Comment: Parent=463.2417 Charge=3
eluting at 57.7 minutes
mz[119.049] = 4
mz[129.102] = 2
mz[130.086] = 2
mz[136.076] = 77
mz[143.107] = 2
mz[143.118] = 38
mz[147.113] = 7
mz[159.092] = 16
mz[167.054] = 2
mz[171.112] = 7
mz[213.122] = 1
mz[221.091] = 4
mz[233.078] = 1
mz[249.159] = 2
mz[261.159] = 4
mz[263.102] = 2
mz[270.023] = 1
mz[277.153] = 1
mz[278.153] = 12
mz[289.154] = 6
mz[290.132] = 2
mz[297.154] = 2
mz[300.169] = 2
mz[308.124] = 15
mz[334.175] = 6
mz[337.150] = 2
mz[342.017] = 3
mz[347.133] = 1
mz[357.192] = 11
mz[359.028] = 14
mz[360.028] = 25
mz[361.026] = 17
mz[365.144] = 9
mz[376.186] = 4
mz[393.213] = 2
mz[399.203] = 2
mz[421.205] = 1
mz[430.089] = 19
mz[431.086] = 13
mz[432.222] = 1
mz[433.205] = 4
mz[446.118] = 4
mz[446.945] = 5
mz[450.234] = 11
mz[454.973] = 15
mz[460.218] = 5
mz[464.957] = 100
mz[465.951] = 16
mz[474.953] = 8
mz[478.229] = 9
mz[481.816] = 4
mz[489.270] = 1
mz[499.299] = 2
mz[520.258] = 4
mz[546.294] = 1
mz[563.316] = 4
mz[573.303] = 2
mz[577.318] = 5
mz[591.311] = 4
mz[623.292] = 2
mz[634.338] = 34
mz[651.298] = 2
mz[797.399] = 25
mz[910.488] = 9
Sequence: GISGYIYGLWMK
How sure: confident
Alternatives: -
Modified residues: none | Monoisotopic mass: 1386.7006 Da | Cleavages seen: 7 of 11 | Order not fixed by the main ion series: G1-I2, S3-Y5, L9-W10
Peak assignments: [(129.102, "y1-H2O"), (130.086, "y1-NH3"), (136.076, "Y immonium"), (143.118, "a2"), (147.113, "y1"), (159.092, "W immonium"), (171.112, "b2"), (221.091, "int GY"), (249.159, "int YI-CO"), (277.153, "int YI"), (278.153, "y2"), (297.154, "b4-H2O"), (300.169, "int LW"), (308.124, "int SGY"), (334.175, "int GYI"), (357.192, "int GLW"), (399.203, "y6²⁺"), (421.205, "int ISGY"), (450.234, "a5"), (460.218, "b5-H2O"), (478.229, "b5"), (520.258, "int YGLW"), (563.316, "a6"), (573.303, "b6-H2O"), (577.318, "y4"), (591.311, "b6"), (634.338, "y5"), (797.399, "y6"), (910.488, "y7")]

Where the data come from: Organism(s): Homo sapiens. The digest was prepared with trypsin. Fragmentation method: HCD.